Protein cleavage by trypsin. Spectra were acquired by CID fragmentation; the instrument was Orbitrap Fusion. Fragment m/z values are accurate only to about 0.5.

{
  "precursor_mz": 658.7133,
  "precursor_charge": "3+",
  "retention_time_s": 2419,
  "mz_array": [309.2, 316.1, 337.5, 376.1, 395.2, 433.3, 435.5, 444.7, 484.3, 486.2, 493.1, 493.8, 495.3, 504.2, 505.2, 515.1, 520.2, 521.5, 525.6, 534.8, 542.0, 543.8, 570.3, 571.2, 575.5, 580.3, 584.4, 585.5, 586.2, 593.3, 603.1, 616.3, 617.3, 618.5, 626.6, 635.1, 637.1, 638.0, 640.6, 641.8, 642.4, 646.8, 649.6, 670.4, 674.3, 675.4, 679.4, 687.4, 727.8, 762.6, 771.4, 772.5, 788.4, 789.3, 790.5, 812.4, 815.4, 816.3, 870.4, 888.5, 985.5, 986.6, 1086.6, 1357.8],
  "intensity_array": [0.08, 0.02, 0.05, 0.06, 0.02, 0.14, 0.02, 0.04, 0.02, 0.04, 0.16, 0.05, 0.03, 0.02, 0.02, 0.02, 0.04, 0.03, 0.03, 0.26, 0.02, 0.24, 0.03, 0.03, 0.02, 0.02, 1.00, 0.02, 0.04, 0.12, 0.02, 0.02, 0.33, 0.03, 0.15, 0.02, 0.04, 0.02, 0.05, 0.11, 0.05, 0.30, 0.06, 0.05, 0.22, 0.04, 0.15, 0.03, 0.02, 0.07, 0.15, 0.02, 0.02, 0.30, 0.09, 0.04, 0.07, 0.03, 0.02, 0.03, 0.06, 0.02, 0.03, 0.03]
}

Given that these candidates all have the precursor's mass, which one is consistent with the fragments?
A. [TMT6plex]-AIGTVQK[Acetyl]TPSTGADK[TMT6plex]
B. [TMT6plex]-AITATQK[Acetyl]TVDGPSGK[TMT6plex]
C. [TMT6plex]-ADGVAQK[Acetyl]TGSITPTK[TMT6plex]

[TMT6plex]-AITATQK[Acetyl]TVDGPSGK[TMT6plex] (B). Matched b and y ions stand at 2 for A, 26 for B and 7 for C.

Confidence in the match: 99%
Fragment ions: b9-H2O++ at 584.4 | y4 at 617.3 | y6 at 789.3 | b8-H2O++ at 534.8 | b8++ at 543.8 | y5 at 674.3 | b7++ at 493.1 | b11++ at 679.4 | b13++ or y6-H2O at 771.4 | y2 at 433.3 | b9++ at 593.3 | b10-H2O++ at 641.8 | y6 isotope at 790.5 | y4++ at 309.2 | b6 at 815.4 | y1 at 376.1 | b7 at 985.5 | b4 at 586.2 | y3 at 520.2 | y7++ at 444.7 | y8-H2O++ at 486.2 | y5 isotope at 675.4 | y7 at 888.5 | b8 at 1086.6 | y4 isotope at 618.5 | y8++ at 495.3 | b5 at 687.4 | b6 isotope at 816.3 | b11 at 1357.8 | y7-H2O at 870.4 | y6++ at 395.2 | b7 isotope at 986.6